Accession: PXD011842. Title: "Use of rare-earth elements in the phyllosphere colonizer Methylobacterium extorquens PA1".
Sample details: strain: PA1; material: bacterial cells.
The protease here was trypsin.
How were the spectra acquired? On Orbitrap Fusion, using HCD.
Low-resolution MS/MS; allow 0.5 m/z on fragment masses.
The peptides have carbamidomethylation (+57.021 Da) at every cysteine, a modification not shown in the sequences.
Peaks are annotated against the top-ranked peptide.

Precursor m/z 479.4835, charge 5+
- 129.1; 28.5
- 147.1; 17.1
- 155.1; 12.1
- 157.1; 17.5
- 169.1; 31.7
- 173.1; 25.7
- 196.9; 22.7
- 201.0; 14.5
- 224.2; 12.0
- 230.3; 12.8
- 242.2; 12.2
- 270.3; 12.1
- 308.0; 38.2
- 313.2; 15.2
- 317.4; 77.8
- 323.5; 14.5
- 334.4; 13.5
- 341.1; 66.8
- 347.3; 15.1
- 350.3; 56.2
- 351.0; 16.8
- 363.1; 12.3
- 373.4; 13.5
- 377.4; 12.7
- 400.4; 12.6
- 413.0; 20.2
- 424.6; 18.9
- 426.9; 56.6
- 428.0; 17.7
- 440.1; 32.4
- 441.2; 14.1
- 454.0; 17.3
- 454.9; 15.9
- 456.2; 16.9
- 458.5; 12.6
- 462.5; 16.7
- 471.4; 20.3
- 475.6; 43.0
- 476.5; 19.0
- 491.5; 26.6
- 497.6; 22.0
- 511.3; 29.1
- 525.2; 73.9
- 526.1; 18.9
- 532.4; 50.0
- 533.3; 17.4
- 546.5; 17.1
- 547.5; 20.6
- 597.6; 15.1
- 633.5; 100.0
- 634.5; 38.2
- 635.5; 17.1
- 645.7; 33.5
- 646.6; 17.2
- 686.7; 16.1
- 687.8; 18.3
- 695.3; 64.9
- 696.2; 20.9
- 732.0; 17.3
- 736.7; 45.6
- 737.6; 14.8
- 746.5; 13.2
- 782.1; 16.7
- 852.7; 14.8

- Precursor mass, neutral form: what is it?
  Neutral mass: 2392.381 Da; formula: (m/z − 1.00728) × 5.

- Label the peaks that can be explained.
  147.1 is y1 +K, 347.3 is y3 +TV, 532.4 is y5 +GQ, 633.5 is y6 +T, 317.4 is y6++, 400.4 is b4, 201.0 is b4++, 377.4 is b7++ +KKP, 852.7 is b8 +V, 426.9 is b8++, 525.2 is b10++ +PV, 645.7 is b13++ +PSG, 695.3 is b14++ +V, 475.6 is b9++ or y4, 533.3 is y5 M+1, 634.5 is y6 M+1

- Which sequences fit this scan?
  SRVGKKPVPVPSGVTATVTGQTVK
How sure: secure
Alternative assignments: none found

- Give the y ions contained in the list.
  y1, y3, y5 and y6.

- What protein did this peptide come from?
  Large ribosomal subunit protein uL6 (rplF, A9W4S5), residues 2 to 25.

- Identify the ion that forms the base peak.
  m/z 633.5 is y6: the last 6 residues (TGQTVK), charge 1+.